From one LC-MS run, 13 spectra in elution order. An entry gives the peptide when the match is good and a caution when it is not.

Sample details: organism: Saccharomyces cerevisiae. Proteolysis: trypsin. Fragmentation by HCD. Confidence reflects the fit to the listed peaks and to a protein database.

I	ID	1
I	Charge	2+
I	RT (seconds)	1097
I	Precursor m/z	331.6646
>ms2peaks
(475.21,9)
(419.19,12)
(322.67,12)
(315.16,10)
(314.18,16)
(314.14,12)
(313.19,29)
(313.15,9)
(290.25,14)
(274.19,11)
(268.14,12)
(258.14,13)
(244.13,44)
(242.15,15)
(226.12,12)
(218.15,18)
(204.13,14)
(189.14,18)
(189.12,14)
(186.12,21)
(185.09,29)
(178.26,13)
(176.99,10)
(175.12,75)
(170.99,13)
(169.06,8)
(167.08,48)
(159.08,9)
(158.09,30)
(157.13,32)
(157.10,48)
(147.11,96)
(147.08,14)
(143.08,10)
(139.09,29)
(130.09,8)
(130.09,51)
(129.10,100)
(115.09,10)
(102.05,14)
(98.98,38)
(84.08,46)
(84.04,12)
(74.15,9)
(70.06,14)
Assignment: unidentified

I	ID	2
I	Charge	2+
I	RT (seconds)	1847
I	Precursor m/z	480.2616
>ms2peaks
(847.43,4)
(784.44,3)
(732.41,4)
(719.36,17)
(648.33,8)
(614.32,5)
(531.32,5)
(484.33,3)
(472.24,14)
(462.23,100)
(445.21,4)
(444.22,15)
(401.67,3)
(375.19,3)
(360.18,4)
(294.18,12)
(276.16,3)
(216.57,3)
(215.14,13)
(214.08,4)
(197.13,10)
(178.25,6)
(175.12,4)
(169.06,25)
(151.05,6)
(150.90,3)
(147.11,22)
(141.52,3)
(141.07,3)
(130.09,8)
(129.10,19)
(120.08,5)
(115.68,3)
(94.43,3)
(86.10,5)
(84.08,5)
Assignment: none found

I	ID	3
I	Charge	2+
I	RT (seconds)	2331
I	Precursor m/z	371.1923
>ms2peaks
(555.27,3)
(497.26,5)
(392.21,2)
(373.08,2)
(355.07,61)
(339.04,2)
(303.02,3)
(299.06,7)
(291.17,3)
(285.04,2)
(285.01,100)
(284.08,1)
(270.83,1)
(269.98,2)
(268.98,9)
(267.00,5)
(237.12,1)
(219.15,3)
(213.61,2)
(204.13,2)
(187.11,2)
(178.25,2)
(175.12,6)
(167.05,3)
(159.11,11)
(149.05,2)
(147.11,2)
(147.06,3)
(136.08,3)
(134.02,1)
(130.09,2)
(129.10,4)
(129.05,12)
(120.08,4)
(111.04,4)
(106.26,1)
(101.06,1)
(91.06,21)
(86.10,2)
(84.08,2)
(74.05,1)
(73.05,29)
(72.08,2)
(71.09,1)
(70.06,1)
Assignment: SVYTSGK
Confidence in the match: 85%
Other contenders: none in contention
Fragment annotation:
* 72.08 = imm V
* 84.08 = imm K-NH3
* 129.10 = y_1-H2O
* 130.09 = y_1-NH3
* 136.08 = imm Y
* 147.11 = y_1
* 159.11 = a_2
* 187.11 = b_2
* 204.13 = y_2
* 291.17 = y_3
* 392.21 = y_4
* 555.27 = y_5

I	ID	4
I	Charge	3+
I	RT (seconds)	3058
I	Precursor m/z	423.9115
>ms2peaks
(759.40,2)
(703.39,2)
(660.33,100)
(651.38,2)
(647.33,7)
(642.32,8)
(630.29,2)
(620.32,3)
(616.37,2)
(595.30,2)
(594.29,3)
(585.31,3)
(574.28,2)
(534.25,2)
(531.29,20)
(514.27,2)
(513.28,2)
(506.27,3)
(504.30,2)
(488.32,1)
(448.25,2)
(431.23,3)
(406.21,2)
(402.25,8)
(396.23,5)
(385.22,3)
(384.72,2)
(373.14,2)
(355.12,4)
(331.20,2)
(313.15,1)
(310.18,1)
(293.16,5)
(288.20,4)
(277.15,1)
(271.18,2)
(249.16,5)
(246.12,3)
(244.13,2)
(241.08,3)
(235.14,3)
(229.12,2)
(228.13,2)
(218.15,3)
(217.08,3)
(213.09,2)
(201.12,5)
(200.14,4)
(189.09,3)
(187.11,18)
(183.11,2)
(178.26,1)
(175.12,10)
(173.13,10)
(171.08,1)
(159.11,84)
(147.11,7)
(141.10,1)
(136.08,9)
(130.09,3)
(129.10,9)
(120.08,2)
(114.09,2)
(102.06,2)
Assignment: no confident match

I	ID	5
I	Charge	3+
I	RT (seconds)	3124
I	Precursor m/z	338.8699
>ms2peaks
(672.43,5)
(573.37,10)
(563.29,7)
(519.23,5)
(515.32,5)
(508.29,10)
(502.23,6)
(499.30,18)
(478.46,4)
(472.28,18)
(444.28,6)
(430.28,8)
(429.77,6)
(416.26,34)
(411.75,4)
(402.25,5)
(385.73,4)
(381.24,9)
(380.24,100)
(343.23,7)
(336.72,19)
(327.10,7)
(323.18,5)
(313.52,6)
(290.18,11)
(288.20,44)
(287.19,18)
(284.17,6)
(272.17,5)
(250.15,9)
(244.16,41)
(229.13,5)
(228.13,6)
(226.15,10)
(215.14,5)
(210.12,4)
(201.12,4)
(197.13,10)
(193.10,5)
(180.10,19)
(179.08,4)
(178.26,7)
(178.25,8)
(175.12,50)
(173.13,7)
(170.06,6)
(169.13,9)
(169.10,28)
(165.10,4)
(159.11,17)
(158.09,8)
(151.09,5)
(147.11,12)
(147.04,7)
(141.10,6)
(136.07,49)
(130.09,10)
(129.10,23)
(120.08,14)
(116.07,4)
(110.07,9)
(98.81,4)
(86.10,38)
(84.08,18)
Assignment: no reliable match

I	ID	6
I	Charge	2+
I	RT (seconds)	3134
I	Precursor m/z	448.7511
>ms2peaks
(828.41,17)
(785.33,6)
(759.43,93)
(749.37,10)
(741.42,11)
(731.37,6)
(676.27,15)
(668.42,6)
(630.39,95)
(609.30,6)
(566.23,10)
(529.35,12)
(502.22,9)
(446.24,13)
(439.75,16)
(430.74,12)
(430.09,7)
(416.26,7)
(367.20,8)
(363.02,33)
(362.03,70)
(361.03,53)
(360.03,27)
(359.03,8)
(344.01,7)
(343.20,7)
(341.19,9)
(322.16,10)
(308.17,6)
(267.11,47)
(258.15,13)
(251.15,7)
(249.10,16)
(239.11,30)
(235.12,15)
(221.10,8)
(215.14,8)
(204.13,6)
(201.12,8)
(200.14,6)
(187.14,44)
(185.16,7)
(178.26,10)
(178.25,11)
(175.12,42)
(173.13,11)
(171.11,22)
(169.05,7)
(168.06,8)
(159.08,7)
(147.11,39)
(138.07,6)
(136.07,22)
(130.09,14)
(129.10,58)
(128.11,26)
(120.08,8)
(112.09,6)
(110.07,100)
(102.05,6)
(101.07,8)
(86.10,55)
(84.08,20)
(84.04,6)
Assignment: HETIQLR
Confidence in the match: 95%
Other contenders: none in contention
Fragment annotation:
* 84.04 = imm E-H2O
* 86.10 = imm L/I
* 101.07 = imm Q
* 102.05 = imm E
* 110.07 = imm H
* 112.09 = imm R-NH3
* 175.12 = y_1
* 187.14 = TI-CO internal
* 215.14 = TI internal
* 239.11 = a_2
* 249.10 = b_2-H2O
* 267.11 = b_2
* 343.20 = TIQ internal
* 416.26 = y_3
* 439.75 = p-H2O++
* 529.35 = y_4
* 609.30 = b_5
* 630.39 = y_5
* 741.42 = y_6-H2O
* 759.43 = y_6

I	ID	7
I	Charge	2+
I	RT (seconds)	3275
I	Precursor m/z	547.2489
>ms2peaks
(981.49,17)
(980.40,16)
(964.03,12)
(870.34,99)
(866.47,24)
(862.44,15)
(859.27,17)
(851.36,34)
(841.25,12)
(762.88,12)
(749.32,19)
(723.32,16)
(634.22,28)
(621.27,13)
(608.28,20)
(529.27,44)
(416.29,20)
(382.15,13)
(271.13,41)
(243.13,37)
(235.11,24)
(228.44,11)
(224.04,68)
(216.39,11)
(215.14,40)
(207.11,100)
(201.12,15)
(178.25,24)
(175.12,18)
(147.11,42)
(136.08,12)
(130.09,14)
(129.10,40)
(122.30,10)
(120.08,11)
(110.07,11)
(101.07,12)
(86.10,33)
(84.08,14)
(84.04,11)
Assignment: IEQDFNDGR
Confidence in the match: 85%
Other contenders: none in contention
Fragment annotation:
* 84.04 = imm E-H2O
* 86.10 = imm L/I
* 101.07 = imm Q
* 120.08 = imm F
* 175.12 = y_1
* 215.14 = a_2
* 243.13 = b_2
* 608.28 = y_5
* 851.36 = y_7
* 980.40 = y_8

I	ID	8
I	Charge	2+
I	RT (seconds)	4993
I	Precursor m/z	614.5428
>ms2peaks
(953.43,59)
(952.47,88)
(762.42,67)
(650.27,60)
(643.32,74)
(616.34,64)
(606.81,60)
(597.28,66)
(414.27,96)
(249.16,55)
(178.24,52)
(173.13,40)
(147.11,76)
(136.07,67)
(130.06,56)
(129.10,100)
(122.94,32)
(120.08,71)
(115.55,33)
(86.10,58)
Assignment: no reliable match

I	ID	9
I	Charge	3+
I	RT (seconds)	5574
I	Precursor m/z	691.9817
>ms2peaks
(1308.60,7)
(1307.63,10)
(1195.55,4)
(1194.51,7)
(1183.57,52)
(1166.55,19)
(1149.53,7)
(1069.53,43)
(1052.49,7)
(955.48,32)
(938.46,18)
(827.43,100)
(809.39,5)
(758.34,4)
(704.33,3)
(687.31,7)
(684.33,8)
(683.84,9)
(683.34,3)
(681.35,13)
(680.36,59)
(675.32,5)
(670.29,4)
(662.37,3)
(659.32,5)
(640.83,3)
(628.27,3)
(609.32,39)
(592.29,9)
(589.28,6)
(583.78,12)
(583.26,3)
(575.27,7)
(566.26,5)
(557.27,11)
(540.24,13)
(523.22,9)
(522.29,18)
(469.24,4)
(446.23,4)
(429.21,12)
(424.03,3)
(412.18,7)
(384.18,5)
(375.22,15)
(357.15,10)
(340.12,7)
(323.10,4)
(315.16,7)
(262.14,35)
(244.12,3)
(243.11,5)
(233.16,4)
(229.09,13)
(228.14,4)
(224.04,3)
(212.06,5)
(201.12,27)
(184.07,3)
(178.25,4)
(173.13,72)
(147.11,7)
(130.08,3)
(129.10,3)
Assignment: unidentified
A peptide near this m/z would explain some peaks: SLNNQFASFIDK (2+), giving y_1 147.11, b_2 201.12, y_2 262.14, b_3 315.16, y_3 375.22, b_4 429.21, b_5 557.27, y_5 609.32, y_6 680.36, b_6 704.33, y_7 827.43, y_8 955.48, y_9 1069.53, y_10 1183.57

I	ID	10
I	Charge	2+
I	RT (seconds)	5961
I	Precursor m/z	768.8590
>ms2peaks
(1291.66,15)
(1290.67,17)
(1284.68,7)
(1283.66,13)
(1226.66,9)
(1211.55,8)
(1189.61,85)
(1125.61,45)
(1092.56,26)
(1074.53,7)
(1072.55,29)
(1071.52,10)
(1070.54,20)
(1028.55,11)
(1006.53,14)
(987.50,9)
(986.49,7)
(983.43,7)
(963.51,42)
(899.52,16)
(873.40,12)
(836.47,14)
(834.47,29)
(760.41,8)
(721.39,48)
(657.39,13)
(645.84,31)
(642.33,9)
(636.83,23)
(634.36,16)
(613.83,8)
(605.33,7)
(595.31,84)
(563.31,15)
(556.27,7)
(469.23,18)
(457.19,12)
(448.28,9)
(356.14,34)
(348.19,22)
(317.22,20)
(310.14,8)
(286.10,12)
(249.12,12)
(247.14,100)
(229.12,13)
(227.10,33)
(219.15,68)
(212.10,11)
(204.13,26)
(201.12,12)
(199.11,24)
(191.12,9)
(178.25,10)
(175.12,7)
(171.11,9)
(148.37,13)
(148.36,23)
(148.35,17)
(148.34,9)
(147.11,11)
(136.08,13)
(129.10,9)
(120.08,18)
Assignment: unassigned

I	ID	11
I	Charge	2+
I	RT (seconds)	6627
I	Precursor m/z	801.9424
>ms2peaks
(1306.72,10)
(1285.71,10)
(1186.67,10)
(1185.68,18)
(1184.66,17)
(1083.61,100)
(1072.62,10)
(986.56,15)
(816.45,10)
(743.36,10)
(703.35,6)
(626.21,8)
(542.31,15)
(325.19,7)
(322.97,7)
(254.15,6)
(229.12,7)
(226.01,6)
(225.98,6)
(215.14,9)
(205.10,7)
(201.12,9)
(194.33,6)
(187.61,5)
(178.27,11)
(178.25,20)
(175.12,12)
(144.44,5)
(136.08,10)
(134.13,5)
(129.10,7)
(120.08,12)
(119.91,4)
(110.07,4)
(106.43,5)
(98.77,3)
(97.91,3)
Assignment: FGLTTPGLGWVLWR
Confidence in the match: 99%
Other contenders: none in contention
Fragment annotation:
* 120.08 = imm F
* 175.12 = y_1
* 205.10 = b_2
* 215.14 = LT internal
* 325.19 = PGLG internal
* 542.31 = y_9++
* 816.45 = y_6
* 986.56 = y_8
* 1083.61 = y_9
* 1184.66 = y_10
* 1285.71 = y_11

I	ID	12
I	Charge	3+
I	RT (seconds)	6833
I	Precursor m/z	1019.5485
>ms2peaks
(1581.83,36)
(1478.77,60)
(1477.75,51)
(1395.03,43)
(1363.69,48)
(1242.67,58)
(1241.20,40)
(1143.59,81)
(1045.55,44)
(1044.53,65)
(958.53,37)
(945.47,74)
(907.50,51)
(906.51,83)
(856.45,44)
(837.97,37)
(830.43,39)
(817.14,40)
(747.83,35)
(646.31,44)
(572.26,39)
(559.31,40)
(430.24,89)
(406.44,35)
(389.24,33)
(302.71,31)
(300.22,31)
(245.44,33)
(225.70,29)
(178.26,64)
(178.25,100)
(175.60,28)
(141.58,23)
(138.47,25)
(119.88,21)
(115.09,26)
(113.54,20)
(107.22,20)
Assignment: unknown

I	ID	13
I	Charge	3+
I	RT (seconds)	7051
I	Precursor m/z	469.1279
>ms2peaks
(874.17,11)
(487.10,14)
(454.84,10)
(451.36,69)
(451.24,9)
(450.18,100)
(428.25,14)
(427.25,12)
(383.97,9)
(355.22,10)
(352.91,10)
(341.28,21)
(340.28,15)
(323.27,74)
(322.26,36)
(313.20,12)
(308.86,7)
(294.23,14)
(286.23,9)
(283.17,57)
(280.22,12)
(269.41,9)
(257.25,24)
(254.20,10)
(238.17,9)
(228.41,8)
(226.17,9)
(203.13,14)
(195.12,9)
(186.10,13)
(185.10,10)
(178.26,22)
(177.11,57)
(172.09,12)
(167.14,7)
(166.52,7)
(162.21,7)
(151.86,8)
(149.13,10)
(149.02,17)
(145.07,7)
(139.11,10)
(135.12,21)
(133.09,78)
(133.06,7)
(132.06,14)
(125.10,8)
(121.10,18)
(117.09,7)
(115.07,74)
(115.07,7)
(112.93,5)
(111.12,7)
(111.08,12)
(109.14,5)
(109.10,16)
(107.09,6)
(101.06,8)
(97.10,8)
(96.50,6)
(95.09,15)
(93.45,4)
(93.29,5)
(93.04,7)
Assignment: no reliable match